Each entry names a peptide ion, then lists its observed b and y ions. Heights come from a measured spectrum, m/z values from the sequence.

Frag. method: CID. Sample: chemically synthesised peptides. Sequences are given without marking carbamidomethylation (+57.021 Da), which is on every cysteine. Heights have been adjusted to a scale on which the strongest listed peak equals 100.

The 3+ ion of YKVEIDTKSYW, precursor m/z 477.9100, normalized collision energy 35
146.586(4) [b2²⁺] 205.097(31) [y1] 292.166(5) [b2]
317.184(13) [b5²⁺] 342.671(10) [y5²⁺] 368.160(3) [y2]
374.697(31) [b6²⁺] 391.234(11) [b3] 400.185(11) [y6²⁺]
425.221(9) [b7²⁺] 455.193(3) [y3] 456.727(19) [y7²⁺]
489.269(3) [b8²⁺] 520.277(15) [b4] 521.248(6) [y8²⁺]
532.785(5) [b9²⁺] 570.782(9) [y9²⁺] 583.287(11) [y4]
614.316(100) [b10²⁺] 633.361(15) [b5] 634.830(11) [y10²⁺]
684.335(20) [y5] 748.388(6) [b6] 799.362(20) [y6]
849.435(1) [b7] 912.446(1) [y7]

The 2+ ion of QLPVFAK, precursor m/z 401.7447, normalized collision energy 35
218.150(12) [y2] 242.150(19) [b2] 281.173(100) [y5²⁺]
365.218(31) [y3] 561.340(56) [y5]

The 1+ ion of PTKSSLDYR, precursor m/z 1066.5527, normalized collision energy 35
327.203(2) [b3] 338.182(100) [y2] 453.209(4) [y3]
566.293(4) [y4] 614.351(10) [b6] 653.325(5) [y5]
729.378(14) [b7] 740.357(13) [y6] 868.452(5) [y7]
892.441(33) [b8] 969.500(50) [y8]

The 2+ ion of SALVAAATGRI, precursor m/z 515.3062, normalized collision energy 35
272.160(7) [b3] 288.203(3) [y2] 345.224(23) [y3]
371.229(13) [b4] 436.272(7) [y9²⁺] 442.266(11) [b5]
446.272(16) [y4] 449.759(100) [b10²⁺] 584.340(12) [b7]
588.346(15) [y6] 659.383(23) [y7] 685.388(17) [b8]
742.409(2) [b9] 758.452(7) [y8] 871.536(1) [y9]
898.510(18) [b10]

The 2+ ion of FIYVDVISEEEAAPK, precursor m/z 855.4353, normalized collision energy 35
244.166(12) [y2] 261.160(5) [b2] 315.203(34) [y3]
386.240(12) [y4] 424.223(21) [b3] 515.282(14) [y5]
523.292(11) [b4] 638.318(24) [b5] 644.325(36) [y6]
725.359(18) [y13²⁺] 737.387(70) [b6] 773.368(44) [y7]
781.901(3) [y14²⁺] 860.400(10) [y8] 937.503(16) [b8]
973.484(100) [y9] 1066.546(12) [b9] 1072.552(21) [y10]
1187.579(60) [y11] 1195.588(13) [b10] 1286.647(22) [y12]
1324.631(11) [b11] 1395.668(51) [b12] 1449.711(34) [y13]
1466.705(69) [b13]

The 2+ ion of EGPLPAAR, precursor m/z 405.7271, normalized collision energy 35
175.119(2) [y1] 207.627(2) [y4²⁺] 246.156(2) [y2]
312.695(9) [y6²⁺] 317.193(3) [y3] 341.206(1) [y7²⁺]
397.208(47) [b4] 414.246(100) [y4] 565.298(1) [b6]

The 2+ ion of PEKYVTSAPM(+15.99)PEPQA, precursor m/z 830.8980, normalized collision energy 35
315.166(26) [y3] 355.198(8) [b3] 518.261(11) [b4]
541.262(21) [y5] 560.771(4) [b10²⁺] 617.329(25) [b5]
688.297(5) [y6] 718.377(26) [b6] 722.345(5) [b13²⁺]
782.372(27) [y14²⁺] 785.350(100) [y7] 786.374(56) [b14²⁺]
805.409(45) [b7] 856.387(41) [y8] 876.446(91) [b8]
943.419(20) [y9] 973.499(5) [b9] 1044.467(40) [y10]
1120.534(29) [b10] 1143.535(6) [y11] 1306.598(5) [y12]
1346.630(45) [b12] 1434.693(2) [y13]

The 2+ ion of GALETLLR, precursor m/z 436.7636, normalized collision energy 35
175.119(12) [y1] 242.150(20) [b3] 288.203(27) [y2]
371.193(24) [b4] 372.734(100) [y6²⁺] 401.287(21) [y3]
408.253(6) [y7²⁺] 472.240(11) [b5] 502.335(59) [y4]
585.324(15) [b6] 631.377(55) [y5] 698.408(13) [b7]
744.461(15) [y6]

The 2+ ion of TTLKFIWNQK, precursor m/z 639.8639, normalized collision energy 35
203.103(2) [b2] 275.171(3) [y2] 316.187(2) [b3]
389.214(19) [y3] 444.282(7) [b4] 445.760(2) [b7²⁺]
482.274(17) [y7²⁺] 502.782(5) [b8²⁺] 538.816(40) [y8²⁺]
566.811(2) [b9²⁺] 575.294(45) [y4] 589.340(10) [y9²⁺]
591.350(19) [b5] 688.378(40) [y5] 704.434(23) [b6]
835.446(100) [y6] 890.513(15) [b7] 963.541(26) [y7]
1004.556(6) [b8] 1076.625(10) [y8] 1132.615(7) [b9]

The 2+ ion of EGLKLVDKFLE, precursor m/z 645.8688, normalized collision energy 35
261.145(56) [y2] 300.155(11) [b3] 408.213(11) [y3]
428.250(22) [b4] 496.295(56) [y8²⁺] 515.800(44) [b9²⁺]
536.308(44) [y4] 541.334(33) [b5] 552.837(22) [y9²⁺]
572.342(89) [b10²⁺] 581.348(100) [y10²⁺] 651.335(22) [y5]
750.403(67) [y6] 755.430(56) [b7] 863.487(78) [y7]
883.525(44) [b8] 991.582(11) [y8] 1030.593(56) [b9]
1143.677(33) [b10]